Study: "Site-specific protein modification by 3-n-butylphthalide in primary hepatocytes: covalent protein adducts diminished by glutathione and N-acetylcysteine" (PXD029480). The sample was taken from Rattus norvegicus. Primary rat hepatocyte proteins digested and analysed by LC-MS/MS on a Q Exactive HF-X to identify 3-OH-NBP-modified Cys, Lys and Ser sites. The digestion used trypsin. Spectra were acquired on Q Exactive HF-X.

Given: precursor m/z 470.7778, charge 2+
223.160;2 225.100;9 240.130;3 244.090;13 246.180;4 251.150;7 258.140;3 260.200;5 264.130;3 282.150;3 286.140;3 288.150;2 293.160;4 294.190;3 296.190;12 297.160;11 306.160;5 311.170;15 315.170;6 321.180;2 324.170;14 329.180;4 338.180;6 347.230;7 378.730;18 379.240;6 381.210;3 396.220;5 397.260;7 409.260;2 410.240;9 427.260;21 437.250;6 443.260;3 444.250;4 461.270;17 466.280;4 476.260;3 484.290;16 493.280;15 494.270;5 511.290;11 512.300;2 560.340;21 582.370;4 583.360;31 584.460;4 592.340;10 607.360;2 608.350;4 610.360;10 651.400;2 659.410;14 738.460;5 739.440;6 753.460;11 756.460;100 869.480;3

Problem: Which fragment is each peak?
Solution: 246.180 = y2, 264.130 = b3-H2O, 282.150 = b3, 347.230 = y3, 378.730 = y7++, 381.210 = b4, 410.240 = int. PVVN, 427.260 = y8++, 443.260 = y4-H2O, 444.250 = y4-NH3, 461.270 = y4, 511.290 = int. PVVNT, 560.340 = y5, 659.410 = y6, 738.460 = y7-H2O, 739.440 = y7-NH3, 756.460 = y7

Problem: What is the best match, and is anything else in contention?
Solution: SPPVVNTVK (0.99)

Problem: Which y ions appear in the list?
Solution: y2, y3, y4, y5, y6, y7 and y8.

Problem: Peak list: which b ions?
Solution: b3 and b4.

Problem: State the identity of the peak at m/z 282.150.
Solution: The peak at m/z 282.150 comes from b3, that is, the first 3 residues (SPP), charge 1+.